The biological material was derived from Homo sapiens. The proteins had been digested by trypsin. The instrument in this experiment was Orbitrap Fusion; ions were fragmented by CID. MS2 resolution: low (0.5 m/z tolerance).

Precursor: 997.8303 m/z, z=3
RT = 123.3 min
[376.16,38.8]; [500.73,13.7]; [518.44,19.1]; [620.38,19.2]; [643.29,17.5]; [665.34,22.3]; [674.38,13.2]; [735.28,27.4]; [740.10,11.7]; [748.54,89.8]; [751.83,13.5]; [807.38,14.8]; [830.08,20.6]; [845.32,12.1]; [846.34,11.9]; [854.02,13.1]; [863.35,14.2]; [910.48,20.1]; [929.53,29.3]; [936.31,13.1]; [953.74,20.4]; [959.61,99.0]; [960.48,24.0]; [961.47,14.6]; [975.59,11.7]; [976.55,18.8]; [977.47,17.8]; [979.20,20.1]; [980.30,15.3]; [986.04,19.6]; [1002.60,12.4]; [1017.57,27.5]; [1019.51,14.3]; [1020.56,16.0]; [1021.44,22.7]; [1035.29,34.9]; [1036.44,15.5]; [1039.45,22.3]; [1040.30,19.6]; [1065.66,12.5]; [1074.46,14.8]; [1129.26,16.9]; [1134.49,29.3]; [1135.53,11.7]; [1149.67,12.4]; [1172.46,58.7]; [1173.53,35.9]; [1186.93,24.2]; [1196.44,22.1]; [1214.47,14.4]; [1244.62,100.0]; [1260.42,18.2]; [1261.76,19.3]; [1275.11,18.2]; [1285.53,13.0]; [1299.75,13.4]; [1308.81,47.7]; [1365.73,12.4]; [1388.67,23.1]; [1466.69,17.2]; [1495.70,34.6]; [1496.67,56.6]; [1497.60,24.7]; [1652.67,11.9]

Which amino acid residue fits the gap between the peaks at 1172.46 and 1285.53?
The residue mass of leucine or isoleucine (L/I) is 113.08, which matches the gap of 113.07.

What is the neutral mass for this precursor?
The expression (m/z − 1.00728) × 3 evaluates to 2990.469 Da.

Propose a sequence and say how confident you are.
DGRDHIIEVVGSSMPLIGDHQDEDK[TMT6plex] (0.99)

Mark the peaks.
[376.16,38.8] [y1]; [500.73,13.7] [y6++]; [518.44,19.1] [b9++]; [620.38,19.2] [?]; [643.29,17.5] [y9++]; [665.34,22.3] [?]; [674.38,13.2] [b13-H2O++]; [735.28,27.4] [y4]; [740.10,11.7] [?]; [748.54,89.8] [y11++ or b14++]; [751.83,13.5] [?]; [807.38,14.8] [b7]; [830.08,20.6] [?]; [845.32,12.1] [?]; [846.34,11.9] [?]; [854.02,13.1] [b16++]; [863.35,14.2] [y5]; [910.48,20.1] [b17++]; [929.53,29.3] [y15++]; [936.31,13.1] [b8]; [953.74,20.4] [?]; [959.61,99.0] [y24+++]; [960.48,24.0] [?]; [961.47,14.6] [?]; [975.59,11.7] [?]; [976.55,18.8] [?]; [977.47,17.8] [?]; [979.20,20.1] [y16++]; [980.30,15.3] [?]; [986.04,19.6] [?]; [1002.60,12.4] [?]; [1017.57,27.5] [?]; [1019.51,14.3] [y17-H2O++]; [1020.56,16.0] [?]; [1021.44,22.7] [?]; [1035.29,34.9] [b9]; [1036.44,15.5] [b9 isotope]; [1039.45,22.3] [?]; [1040.30,19.6] [?]; [1065.66,12.5] [?]; [1074.46,14.8] [?]; [1129.26,16.9] [b21++]; [1134.49,29.3] [b10]; [1135.53,11.7] [b10 isotope]; [1149.67,12.4] [y19++]; [1172.46,58.7] [y8]; [1173.53,35.9] [y8 isotope]; [1186.93,24.2] [?]; [1196.44,22.1] [?]; [1214.47,14.4] [?]; [1244.62,100.0] [?]; [1260.42,18.2] [?]; [1261.76,19.3] [?]; [1275.11,18.2] [y21++]; [1285.53,13.0] [y9]; [1299.75,13.4] [b24-H2O++]; [1308.81,47.7] [b24++]; [1365.73,12.4] [b13]; [1388.67,23.1] [?]; [1466.69,17.2] [?]; [1495.70,34.6] [y11]; [1496.67,56.6] [b14]; [1497.60,24.7] [b14 isotope]; [1652.67,11.9] [?]